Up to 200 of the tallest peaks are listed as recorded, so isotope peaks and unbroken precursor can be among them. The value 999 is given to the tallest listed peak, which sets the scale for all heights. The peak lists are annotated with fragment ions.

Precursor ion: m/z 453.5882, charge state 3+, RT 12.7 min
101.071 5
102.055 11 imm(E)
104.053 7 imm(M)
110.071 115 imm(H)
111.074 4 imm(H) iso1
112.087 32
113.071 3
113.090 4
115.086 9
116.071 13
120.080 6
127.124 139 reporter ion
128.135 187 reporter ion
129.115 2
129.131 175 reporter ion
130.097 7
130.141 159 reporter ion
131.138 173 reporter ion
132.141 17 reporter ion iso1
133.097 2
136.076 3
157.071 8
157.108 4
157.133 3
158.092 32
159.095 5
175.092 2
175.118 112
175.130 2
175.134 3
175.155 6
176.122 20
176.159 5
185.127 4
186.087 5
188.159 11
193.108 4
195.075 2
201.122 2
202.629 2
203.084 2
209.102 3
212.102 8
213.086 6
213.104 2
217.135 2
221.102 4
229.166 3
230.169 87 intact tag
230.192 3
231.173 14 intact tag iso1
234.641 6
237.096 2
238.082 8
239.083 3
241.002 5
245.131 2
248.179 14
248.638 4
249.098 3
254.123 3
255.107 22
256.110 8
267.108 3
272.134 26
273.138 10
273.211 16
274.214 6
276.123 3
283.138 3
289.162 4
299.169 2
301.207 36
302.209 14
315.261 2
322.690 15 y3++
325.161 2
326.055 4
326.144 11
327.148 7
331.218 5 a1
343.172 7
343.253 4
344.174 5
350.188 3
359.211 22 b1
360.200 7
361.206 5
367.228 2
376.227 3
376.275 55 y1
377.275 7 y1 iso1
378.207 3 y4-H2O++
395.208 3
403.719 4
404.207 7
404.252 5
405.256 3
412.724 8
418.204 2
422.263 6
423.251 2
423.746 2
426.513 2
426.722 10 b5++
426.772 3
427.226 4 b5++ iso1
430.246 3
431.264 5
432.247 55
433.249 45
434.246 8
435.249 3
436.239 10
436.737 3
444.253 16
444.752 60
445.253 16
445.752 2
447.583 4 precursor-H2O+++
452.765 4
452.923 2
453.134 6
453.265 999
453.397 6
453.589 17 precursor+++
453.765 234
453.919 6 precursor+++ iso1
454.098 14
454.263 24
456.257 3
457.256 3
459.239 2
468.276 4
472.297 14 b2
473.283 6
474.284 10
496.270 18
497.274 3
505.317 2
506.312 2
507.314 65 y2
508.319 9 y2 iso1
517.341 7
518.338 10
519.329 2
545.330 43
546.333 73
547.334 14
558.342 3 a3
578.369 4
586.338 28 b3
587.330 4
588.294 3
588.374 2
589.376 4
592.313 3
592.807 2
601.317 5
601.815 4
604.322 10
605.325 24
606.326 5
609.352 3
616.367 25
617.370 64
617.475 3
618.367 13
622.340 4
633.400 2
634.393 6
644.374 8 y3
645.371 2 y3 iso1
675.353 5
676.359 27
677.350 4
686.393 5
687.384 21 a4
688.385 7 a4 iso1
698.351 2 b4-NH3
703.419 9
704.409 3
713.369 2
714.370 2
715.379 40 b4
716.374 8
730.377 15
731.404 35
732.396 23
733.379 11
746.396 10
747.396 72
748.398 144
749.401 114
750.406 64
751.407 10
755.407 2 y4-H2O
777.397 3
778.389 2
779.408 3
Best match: (tmt)-EINEHMK(tmt), 0.95
Formula: C53[13C]8H101N13[15N]2O17S; Theoretical neutral mass: 1357.7430 Da; Mass error: -0.1 ppm; Explained intensity: 31%; Cleavages seen: 6 of 6; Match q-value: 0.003; Protein: Serpin domain-containing protein (SPIA5, A0A8V0Z1J2); Position in protein: 198-204; Protein's organism: Gallus gallus

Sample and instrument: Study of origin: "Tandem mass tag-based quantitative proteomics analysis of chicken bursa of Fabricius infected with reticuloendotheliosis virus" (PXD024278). Source organism: Gallus gallus. The sample: strain: specific-pathogen-free chicken; material: bursa of Fabricius; fraction: 5. Peptides were generated by digestion with trypsin. Recorded with HCD fragmentation (instrument: Q Exactive Plus).